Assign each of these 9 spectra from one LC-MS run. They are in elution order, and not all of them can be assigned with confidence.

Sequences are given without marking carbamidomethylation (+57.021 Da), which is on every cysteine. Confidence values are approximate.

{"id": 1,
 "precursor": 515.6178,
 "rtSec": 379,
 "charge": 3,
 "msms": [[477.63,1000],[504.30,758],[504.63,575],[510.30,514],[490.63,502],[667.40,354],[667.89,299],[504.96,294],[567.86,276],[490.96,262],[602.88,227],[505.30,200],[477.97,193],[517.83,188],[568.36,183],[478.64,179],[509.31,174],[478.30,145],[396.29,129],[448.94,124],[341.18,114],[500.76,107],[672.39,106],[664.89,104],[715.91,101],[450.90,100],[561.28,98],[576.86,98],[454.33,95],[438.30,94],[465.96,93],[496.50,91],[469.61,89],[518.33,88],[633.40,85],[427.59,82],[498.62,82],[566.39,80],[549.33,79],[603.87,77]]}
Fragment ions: 438.30 y3; 566.39 y4; 396.29 y6++; 517.83 y8++; 602.88 y10++; 667.40 y11++; 715.91 y12++; 477.63 y12+++; 341.18 b3; 490.63 b9++; 549.33 y4-NH3
Rank 1: NPEAVNEPKKKKY, 0.99

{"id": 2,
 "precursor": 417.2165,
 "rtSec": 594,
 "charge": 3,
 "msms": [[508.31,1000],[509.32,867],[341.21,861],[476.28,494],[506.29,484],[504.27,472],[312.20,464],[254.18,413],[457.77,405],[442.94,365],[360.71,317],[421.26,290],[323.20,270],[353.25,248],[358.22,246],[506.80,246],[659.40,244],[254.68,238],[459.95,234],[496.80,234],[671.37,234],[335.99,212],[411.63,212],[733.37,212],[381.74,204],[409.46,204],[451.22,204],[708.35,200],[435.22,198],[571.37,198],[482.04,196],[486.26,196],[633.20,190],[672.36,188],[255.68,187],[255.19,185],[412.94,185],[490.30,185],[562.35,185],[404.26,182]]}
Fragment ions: 312.20 y3; 508.31 y5; 254.68 y5++; 671.37 y6; 457.77 y8++; 506.29 y9++; 451.22 b4; 335.99 b3 or y6++
Rank 1: THPDKYPVGVH, 0.99

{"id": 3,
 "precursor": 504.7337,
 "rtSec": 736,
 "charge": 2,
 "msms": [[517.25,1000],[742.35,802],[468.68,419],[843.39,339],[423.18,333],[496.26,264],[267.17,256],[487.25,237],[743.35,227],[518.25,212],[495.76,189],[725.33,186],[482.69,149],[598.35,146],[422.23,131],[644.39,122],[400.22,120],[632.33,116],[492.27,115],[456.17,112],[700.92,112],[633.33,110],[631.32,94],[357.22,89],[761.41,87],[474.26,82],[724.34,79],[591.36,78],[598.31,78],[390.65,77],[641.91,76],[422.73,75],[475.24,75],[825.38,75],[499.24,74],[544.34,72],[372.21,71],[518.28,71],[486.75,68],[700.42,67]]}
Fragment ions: 267.17 y2; 492.27 y4; 517.25 b5; 742.35 b7; 843.39 b8; 422.23 b8++; 474.26 y4-H2O; 499.24 b5-H2O; 724.34 b7-H2O; 725.33 b7-NH3; 825.38 b8-H2O; 495.76 precursor-H2O++; 518.25 b5 iso1; 743.35 b7 iso1
Rank 1: GSKEDPQTF, 0.80

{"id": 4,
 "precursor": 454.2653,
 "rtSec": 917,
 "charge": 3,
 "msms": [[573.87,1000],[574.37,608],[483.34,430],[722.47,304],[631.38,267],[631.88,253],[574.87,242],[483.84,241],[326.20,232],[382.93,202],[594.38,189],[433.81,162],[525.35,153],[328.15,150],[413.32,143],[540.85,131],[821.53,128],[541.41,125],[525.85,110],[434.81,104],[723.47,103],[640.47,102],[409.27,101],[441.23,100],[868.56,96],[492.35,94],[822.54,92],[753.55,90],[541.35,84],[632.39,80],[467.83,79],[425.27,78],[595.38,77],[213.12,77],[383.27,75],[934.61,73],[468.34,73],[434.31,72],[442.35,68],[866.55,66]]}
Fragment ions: 409.27 y3; 594.38 y5; 722.47 y6; 821.53 y7; 934.61 y8; 525.35 y9++; 573.87 y10++; 382.93 y10+++; 631.38 y11++; 540.85 b10++; 595.38 y5 iso1; 723.47 y6 iso1
Rank 1: VDPDLVKGKKVY, 0.99

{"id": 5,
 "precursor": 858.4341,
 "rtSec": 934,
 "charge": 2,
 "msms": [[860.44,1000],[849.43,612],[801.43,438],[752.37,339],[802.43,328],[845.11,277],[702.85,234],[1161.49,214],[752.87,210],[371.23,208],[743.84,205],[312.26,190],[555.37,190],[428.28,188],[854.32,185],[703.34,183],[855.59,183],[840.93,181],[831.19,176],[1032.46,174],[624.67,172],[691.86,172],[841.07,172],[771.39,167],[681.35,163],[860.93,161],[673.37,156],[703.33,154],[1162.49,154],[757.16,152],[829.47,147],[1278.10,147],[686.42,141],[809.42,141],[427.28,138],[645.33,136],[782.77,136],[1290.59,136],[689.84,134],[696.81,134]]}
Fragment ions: 371.23 y3; 1161.49 y10; 645.33 y11++; 702.85 y12++; 752.37 y13++; 312.26 b3; 427.28 b4; 555.37 b5; 686.42 b6; 801.43 b7; 673.37 b12++; 860.44 a8; 849.43 precursor-H2O++; 1162.49 y10 iso1
Rank 1: VLVDKMDSTDQISKH, 0.99

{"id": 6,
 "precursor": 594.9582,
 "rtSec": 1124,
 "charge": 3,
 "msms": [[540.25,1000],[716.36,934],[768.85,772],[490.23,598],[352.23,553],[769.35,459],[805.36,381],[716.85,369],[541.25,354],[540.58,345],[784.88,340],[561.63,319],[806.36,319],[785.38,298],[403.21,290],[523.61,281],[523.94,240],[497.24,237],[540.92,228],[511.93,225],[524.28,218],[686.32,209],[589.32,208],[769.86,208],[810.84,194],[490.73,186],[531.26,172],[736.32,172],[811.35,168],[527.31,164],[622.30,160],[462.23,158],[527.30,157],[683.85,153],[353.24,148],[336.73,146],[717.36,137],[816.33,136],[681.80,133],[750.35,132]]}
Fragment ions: 462.23 y3; 716.36 y12++; 784.88 y13++; 561.63 y14+++; 352.23 b3; 540.25 b10++; 353.24 b3 iso1
Rank 1: TLHPDLGTDKDKEQW, 0.75

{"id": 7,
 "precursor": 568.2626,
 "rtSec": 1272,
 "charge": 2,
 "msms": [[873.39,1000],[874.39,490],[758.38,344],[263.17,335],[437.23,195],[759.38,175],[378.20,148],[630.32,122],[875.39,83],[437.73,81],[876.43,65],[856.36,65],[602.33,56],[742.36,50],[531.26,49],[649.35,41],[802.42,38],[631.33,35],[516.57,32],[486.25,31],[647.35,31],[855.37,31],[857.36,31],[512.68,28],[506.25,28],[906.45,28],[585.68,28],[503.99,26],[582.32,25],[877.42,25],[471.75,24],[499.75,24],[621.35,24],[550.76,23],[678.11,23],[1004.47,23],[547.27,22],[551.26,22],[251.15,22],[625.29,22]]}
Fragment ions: 263.17 y2; 378.20 y3; 506.25 y4; 1004.47 y8; 531.26 b4; 630.32 b5; 758.38 b6; 873.39 b7; 437.23 b7++; 855.37 b7-H2O; 856.36 b7-NH3; 602.33 a5; 631.33 b5 iso1; 759.38 b6 iso1; 857.36 b7-NH3 iso1; 874.39 b7 iso1
Rank 1: MQRDVQDPF, 0.99

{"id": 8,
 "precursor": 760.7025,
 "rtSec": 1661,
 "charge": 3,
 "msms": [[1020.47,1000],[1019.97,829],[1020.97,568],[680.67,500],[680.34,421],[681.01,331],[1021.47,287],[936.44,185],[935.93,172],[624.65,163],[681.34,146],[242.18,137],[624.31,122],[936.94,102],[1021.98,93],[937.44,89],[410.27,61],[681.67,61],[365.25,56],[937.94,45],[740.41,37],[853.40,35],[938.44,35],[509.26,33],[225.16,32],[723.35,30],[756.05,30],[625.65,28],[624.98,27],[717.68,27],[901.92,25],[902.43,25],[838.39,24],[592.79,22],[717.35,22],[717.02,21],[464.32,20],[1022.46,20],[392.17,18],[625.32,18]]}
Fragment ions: 365.25 y3; 464.32 y4; 740.41 y6; 935.93 y17++; 624.65 y17+++; 1020.47 y19++; 680.67 y19+++; 242.18 b2; 410.27 b4; 838.39 y7-NH3; 225.16 b2-NH3
Rank 1: LQPAPQDSGKSCGVDFEVKAF, 0.90

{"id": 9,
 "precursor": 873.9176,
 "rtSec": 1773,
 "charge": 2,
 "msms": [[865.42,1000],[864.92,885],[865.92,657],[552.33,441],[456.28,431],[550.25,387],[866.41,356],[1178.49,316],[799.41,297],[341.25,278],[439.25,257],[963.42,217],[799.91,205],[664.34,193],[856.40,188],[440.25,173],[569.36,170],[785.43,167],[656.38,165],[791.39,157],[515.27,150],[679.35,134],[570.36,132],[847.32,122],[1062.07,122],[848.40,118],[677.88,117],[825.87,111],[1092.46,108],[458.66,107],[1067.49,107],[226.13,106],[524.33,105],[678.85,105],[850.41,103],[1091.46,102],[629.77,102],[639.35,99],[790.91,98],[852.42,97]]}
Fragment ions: 550.25 y4; 848.40 y7; 963.42 y8; 1091.46 y9; 1178.49 y10; 341.25 b3; 456.28 b4; 569.36 b5; 656.38 b6; 799.41 b14++; 439.25 b4-NH3; 552.33 b5-NH3; 639.35 b6-NH3; 1067.49 b10-NH3; 864.92 precursor-H2O++
Rank 1: QLVDISQDNALRDEM, 0.99

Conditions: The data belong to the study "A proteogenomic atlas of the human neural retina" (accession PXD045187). The biological source of the sample is Homo sapiens. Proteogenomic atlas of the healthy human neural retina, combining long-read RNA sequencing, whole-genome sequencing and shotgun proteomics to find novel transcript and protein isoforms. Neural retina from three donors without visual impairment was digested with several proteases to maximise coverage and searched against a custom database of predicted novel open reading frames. Conditions of this sample: material: neural retina; clinical group: healthy (no visual impairment). Protease used: chymotrypsin. Spectra from timsTOF Pro 2. The fragment scans are low resolution (about ±0.5 m/z).